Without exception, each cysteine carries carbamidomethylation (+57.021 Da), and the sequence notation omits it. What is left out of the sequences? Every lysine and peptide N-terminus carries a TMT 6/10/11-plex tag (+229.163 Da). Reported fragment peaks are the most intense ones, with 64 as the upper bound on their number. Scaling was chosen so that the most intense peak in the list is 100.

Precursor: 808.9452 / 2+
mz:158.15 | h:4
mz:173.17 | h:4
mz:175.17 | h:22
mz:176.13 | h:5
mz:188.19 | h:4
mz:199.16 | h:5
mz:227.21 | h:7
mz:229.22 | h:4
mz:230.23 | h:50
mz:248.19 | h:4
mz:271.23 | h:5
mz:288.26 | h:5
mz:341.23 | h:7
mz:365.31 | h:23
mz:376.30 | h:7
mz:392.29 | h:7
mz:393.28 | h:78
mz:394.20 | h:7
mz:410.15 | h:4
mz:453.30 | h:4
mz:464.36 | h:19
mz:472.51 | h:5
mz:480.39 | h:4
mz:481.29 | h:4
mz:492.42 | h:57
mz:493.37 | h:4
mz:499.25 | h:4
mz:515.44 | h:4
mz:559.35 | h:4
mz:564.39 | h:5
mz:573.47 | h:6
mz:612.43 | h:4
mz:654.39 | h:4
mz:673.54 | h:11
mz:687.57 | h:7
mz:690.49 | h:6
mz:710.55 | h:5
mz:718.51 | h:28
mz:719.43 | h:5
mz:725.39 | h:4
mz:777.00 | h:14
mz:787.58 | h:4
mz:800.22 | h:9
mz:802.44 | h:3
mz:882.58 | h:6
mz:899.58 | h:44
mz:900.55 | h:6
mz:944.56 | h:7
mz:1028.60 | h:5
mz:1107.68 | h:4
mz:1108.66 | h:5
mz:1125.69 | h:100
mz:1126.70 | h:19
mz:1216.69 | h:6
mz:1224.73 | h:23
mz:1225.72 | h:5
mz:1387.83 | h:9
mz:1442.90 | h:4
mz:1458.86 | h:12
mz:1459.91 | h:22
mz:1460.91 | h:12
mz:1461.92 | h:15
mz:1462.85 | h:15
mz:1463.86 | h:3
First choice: YVPEPENSALLR (prob. 99%)
Mods: only the fixed ones
Molecular formula: C70[13C]4H118N17[15N]O22
Theoretical neutral mass: 1615.8773 Da
Mass error: -0.9 ppm
Matched intensity: 67%
Bonds covered: 11 of 11
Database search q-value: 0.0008
Source protein: 26S proteasome non-ATPase regulatory subunit 2 (PSMD2, Q13200)
Position in protein: 239-250
Taxon: Homo sapiens
Precursor neutral mass: 1615.876 Da
Explained peaks: 175.17: y1 | 288.26: y2 | 472.51: y4 | 559.35: y5 | 673.54: y6 | 802.44: y7 | 899.58: y8 | 1028.60: y9 | 1125.69: y10 | 1224.73: y11 | 393.28: b1 | 492.42: b2 | 718.51: b4 | 944.56: b6 | 1216.69: b9 | 1442.90: b11 | 158.15: y1-NH3 | 271.23: y2-NH3 | 882.58: y8-NH3 | 1107.68: y10-H2O | 1108.66: y10-NH3 | 365.31: a1 | 464.36: a2 | 690.49: a4 | 787.58: a5 | 800.22: precursor-H2O(2+) | 394.20: b1 M+1 | 493.37: b2 M+1 | 719.43: b4 M+1 | 900.55: y8 M+1 | 1126.70: y10 M+1 | 1225.72: y11 M+1

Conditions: The sample was prepared from Homo sapiens. The proteins underwent trypsin digestion. Fragment spectra were generated by HCD and measured on Orbitrap Fusion. Fragment masses are of low resolution, good to about 0.5 m/z.